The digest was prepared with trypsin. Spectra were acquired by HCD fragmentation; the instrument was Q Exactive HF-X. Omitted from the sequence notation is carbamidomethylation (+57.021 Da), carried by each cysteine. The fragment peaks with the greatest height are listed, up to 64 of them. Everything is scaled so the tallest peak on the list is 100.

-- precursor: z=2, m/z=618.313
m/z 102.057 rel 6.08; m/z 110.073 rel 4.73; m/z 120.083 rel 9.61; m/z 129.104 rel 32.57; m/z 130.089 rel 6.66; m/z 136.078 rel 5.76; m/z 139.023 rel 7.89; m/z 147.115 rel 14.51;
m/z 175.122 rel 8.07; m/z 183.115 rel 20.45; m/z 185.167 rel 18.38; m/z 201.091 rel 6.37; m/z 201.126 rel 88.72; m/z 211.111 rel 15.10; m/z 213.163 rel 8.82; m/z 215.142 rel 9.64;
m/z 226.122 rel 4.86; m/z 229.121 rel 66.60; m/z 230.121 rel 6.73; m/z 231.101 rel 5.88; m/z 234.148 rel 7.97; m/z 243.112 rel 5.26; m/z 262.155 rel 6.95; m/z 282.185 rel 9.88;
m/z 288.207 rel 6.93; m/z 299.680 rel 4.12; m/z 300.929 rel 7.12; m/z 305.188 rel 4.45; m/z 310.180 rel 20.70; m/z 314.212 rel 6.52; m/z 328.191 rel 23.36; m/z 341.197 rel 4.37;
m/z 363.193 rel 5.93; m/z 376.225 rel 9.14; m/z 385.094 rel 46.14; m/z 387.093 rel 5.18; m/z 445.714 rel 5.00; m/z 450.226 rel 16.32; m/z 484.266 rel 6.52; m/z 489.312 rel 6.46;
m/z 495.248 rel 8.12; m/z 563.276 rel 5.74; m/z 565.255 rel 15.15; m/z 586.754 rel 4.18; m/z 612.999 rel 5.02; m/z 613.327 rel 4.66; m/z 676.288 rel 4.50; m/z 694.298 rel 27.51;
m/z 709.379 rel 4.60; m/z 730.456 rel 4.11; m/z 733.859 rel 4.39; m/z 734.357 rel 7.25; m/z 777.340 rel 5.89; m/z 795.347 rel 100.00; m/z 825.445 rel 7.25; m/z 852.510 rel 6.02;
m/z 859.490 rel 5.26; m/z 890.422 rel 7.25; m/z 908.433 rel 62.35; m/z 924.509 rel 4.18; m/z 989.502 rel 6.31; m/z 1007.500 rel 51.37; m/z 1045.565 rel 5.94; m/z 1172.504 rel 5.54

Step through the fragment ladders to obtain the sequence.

Precursor at m/z 618.313 and 2+, hence neutral mass 1234.611 Da.

The y series goes from the C-terminus, and its starting value is water plus a proton (19.018):
y1 147.115: +128.097 = K
y3 363.193: +216.078 = a gap (could be D + T, or E + S, in either order)
y4 450.226: +87.033 = S
y5 565.255: +115.029 = D
y6 694.298: +129.043 = E
y7 795.347: +101.049 = T
y8 908.433: +113.086 = L/I
y9 1007.500: +99.067 = V
Last y ion to MH+: 228.12 = a gap (could be D + L/I, or E + V, in either order)

Series: b; read from: N-terminus; start: a proton (1.007):
b2 229.121: +228.114 = a gap (could be D + L/I, or E + V, in either order)
b3 328.191: +99.070 = V

Sequence with mass gaps: [gap 228.114]VLTEDS[gap 216.078]K. L is written for L/I.

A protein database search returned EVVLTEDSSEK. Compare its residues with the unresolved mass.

- EV: calculated 228.111, observed 228.114
- SE: calculated 216.075, observed 216.078
Its calculated mass is 1234.593 Da, and the precursor gives 1234.611.

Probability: 99%
Fragment ions: 795.35 y7; 201.13 a2; 229.12 b2; 908.43 y8; 1007.50 y9; 129.10 y1-H2O; 694.30 y6; 328.19 b3; 310.18 b3-H2O; 185.17 internal VL-CO; 450.23 y4; 565.26 y5; 211.11 b2-H2O; 147.12 y1; 215.14 internal LT; 213.16 internal VL; 495.25 y9-H2O^2+; 890.42 y8-H2O; 130.09 y1-NH3; 314.21 internal VLT; 102.06 a1; 363.19 y3; 777.34 y7-H2O; 231.10 internal TE; 445.71 y8-H2O^2+; 676.29 y6-H2O